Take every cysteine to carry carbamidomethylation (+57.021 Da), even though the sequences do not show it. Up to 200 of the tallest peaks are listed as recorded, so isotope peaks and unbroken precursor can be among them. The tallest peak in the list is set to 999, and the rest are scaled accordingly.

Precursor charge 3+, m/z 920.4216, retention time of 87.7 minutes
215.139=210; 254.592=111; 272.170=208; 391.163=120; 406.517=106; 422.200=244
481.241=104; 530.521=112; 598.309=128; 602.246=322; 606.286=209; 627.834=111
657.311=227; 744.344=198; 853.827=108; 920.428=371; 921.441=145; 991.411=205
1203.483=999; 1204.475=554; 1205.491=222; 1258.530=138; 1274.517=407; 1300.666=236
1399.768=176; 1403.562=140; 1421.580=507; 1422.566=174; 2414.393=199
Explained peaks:
ion	m/z
y2 +PR	272.170
y5 +PCQ	657.311
y6 +S	744.344
y8 +SC	991.411
y10 +PD	1203.483
y10++	602.246
y11 +A	1274.517
b5-H2O	422.200
b7-H2O	606.286
IT internal	215.139
Plausible peptides:
1. [Gln->pyro-Glu]-QIASGPSVTGGSITVM[Oxidation]APDSCSPCQPR (confidence 90%)
Modifications: cyclisation to pyroglutamate on the N-terminus and oxidation on M16
Calculated monoisotopic mass: 2758.2361 Da
Mass error: +2.5 ppm
Cleavages seen: 6 of 26
Neutral mass: 2758.243 Da
Stretches of unproven order: Q1-M16, P18-D19, S20-C21, P23-Q25, P26-R27

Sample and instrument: Recorded for this sample: strain: C57BL/6J; material: feces; treatment: 20% casein protein diet. The peptides result from digestion with trypsin. Instrument and fragmentation method: Q Exactive HF, HCD.